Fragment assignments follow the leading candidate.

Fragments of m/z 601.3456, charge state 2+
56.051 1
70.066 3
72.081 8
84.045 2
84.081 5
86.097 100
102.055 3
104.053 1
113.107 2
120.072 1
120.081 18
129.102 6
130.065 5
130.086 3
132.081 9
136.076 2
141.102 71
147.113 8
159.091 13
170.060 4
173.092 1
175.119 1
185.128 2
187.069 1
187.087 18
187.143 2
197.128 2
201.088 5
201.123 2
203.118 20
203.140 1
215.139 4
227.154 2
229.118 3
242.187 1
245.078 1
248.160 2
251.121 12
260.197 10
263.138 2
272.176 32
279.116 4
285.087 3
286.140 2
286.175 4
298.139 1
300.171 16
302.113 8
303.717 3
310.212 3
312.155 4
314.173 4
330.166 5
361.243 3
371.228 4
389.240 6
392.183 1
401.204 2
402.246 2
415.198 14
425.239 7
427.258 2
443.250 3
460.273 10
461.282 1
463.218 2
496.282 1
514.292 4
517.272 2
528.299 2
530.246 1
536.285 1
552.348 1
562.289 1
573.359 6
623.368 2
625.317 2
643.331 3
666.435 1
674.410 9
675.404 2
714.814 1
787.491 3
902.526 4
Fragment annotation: y1 +K at 147.113 | y2 +L at 260.197 | y3 +E at 389.240 | y4 +A at 460.273 | y5 +L at 573.359 | y6 +T at 674.410 | y7 +I at 787.491 | y8 +D at 902.526 | b2 +LW at 300.171 | b3 +D at 415.198 | y1-H2O at 129.102 | y1-NH3 at 130.086 | y2-H2O at 242.187 | y3-H2O at 371.228 | y4-NH3 at 443.250 | y9-NH3 2+ at 536.285 | a2 at 272.176 | int AE-CO at 173.092 | int LA at 185.128 | int IT-CO at 187.143 | int IT-H2O at 197.128 | int AE at 201.088 | int DI-CO at 201.123 | int IT at 215.139 | int DI at 229.118 | int TLA at 286.175 | int WD at 302.113 | int DIT-H2O at 312.155 | int LAE at 314.173 | int DIT at 330.166 | int LAEL at 427.258 | E-H2O immonium at 84.045 | K-NH3 immonium at 84.081 | L/I immonium at 86.097 | E immonium at 102.055 | W immonium at 159.091
Potential peptides:
- LWDITLAELK: 99%
Modified residues: none
Monoisotopic mass: 1200.6754 Da
Cleavages seen: 8 of 9
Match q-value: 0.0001
Neutral mass: 1200.677 Da
Residues the ladder does not order: L1-W2

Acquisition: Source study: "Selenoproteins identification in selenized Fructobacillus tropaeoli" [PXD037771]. This one is from Fructobacillus tropaeoli. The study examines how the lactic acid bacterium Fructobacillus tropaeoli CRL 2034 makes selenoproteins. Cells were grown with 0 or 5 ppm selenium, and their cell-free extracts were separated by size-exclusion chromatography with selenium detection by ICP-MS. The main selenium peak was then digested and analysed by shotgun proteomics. The proteins underwent trypsin digestion. Instrument: Q Exactive HF (fragmentation by HCD).